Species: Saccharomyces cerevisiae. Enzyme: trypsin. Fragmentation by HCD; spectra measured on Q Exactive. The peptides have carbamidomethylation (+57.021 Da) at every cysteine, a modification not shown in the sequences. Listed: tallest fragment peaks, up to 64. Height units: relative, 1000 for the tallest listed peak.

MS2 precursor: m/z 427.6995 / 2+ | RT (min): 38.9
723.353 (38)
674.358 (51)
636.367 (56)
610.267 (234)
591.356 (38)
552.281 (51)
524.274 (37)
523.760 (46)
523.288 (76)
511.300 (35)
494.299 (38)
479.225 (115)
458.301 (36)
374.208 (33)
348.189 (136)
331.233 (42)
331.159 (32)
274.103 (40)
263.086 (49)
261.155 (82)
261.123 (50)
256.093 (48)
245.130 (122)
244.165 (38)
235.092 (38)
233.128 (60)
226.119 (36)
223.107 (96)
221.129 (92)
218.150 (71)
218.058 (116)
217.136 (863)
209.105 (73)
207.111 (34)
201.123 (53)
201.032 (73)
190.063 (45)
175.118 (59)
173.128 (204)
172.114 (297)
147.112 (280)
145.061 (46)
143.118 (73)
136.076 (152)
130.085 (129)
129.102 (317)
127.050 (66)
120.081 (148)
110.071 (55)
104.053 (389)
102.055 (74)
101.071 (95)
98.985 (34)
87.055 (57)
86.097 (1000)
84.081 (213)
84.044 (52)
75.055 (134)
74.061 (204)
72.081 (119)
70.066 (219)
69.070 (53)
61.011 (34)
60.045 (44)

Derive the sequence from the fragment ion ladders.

For precursor m/z 427.6995 and charge 2+: neutral mass 853.384 Da.

The y ladder begins at 19.018 (water plus a proton) and is read from the C-terminus:
y1 147.112: +128.094 = K
y2 261.155: +114.043 = N
y3 348.189: +87.034 = S
y4 479.225: +131.036 = M
y5 610.267: +131.042 = M
y6 723.353: +113.086 = L/I
What is left from the last y ion to MH+: 131.04 = M

Calculated mass 853.386 Da; matched peptide MIMMSNK. Note that the steps do not separate L from I.

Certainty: very strong
Labelled peaks: 60.045 = imm S, 84.081 = imm K-NH3, 86.097 = imm L/I, 87.055 = imm N, 104.053 = imm M, 129.102 = y1-H2O, 130.085 = y1-NH3, 147.112 = y1, 217.136 = a2, 235.092 = internal MM-CO, 245.130 = b2, 261.155 = y2, 263.086 = internal MM, 331.159 = y3-NH3, 348.189 = y3, 479.225 = y4, 610.267 = y5, 723.353 = y6